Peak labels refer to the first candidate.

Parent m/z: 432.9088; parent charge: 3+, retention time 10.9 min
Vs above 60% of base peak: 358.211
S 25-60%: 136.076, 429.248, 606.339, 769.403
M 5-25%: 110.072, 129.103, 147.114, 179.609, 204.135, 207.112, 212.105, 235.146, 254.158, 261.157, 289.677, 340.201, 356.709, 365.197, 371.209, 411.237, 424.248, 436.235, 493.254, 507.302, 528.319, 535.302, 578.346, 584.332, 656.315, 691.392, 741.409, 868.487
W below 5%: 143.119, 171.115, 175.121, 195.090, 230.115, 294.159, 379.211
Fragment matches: 147.114: y1; 204.135: y2; 261.157: y3; 358.211: y4; 179.609: y4 2+; 429.248: y5; 528.319: y6; 379.211: b3; 436.235: b4; 535.302: b5; 606.339: b6; 769.403: b7; 129.103: y1-H2O; 340.201: y4-H2O; 578.346: a6; 741.409: a7; 143.119: VA-CO internal; 171.115: VA internal; 195.090: HG internal; 212.105: PGG internal; 294.159: HGV internal; 365.197: HGVA internal; 110.072: Imm-H; 136.076: Imm-Y
Sequence: LQHGVAYVAPGGK
How sure: very high
Mods: none
Monoisotopic mass: 1295.6986 Da
Intensity explained: 79%
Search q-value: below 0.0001
Protein match: Protein-glutamate methylesterase/protein-glutamine glutaminase (cheB, A0A4P6HJA2)
Residues: 244-256
Neutral mass: 1295.705 Da

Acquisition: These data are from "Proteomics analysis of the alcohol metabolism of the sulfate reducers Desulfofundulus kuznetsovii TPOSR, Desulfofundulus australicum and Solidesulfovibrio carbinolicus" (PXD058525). Conditions of this sample: material: cells; genotype: wild type; treatment: electron donor: ethanol; dose: 20 mM; medium: sulfate basal medium with cobalt and vitamin B12; time: mid-exponential phase. Proteins were proteolysed with trypsin. Spectra from Orbitrap Exploris 480, fragmentation method HCD.